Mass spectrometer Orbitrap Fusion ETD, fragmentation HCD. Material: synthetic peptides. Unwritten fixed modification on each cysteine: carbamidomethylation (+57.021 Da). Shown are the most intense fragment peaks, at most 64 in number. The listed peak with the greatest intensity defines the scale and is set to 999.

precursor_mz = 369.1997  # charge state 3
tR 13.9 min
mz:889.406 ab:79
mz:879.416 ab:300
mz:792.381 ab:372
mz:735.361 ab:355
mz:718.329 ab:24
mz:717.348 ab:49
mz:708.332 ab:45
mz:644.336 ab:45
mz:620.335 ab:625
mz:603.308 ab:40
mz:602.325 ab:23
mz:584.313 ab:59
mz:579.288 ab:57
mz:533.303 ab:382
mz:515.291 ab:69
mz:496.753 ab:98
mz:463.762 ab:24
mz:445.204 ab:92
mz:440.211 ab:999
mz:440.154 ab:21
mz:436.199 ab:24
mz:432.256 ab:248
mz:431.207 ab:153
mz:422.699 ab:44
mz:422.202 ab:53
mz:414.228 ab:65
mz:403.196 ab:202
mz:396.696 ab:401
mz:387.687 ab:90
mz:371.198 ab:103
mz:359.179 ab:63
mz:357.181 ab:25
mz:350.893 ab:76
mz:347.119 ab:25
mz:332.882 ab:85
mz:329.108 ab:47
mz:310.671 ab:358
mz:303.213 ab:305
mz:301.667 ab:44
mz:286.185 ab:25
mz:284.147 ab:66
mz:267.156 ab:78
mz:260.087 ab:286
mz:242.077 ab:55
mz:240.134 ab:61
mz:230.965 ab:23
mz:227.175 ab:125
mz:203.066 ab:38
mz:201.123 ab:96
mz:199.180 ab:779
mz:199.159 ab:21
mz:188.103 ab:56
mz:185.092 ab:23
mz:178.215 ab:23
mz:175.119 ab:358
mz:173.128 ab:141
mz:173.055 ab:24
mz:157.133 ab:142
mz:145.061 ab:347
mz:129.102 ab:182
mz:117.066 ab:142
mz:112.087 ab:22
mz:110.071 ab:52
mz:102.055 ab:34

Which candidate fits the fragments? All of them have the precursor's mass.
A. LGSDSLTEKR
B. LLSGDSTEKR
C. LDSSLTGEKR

B, i.e. LLSGDSTEKR. Matched fragment ions of the b and y series: 6 for A, 14 for B and 5 for C.

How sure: very strong, 99%
Fragment assignments: 175.12 y1 | 303.21 y2 | 432.26 y3 | 533.30 y4 | 267.16 y4²⁺ | 620.34 y5 | 310.67 y5²⁺ | 735.36 y6 | 792.38 y7 | 396.70 y7²⁺ | 879.42 y8 | 440.21 y8²⁺ | 496.75 y9²⁺ | 227.18 b2 | 286.19 y2-NH3 | 515.29 y4-H2O | 602.33 y5-H2O | 603.31 y5-NH3 | 301.67 y5-H2O²⁺ | 717.35 y6-H2O | 718.33 y6-NH3 | 359.18 y6-H2O²⁺ | 387.69 y7-H2O²⁺ | 431.21 y8-H2O²⁺ | 199.18 a2 | 117.07 internal SG-CO | 145.06 internal SG | 173.06 internal GD | 173.13 internal LS-CO | 201.12 internal LS | 203.07 internal DS | 242.08 internal SGD-H2O | 260.09 internal SGD | 347.12 internal SGDS | 102.06 imm E | 112.09 imm R-NH3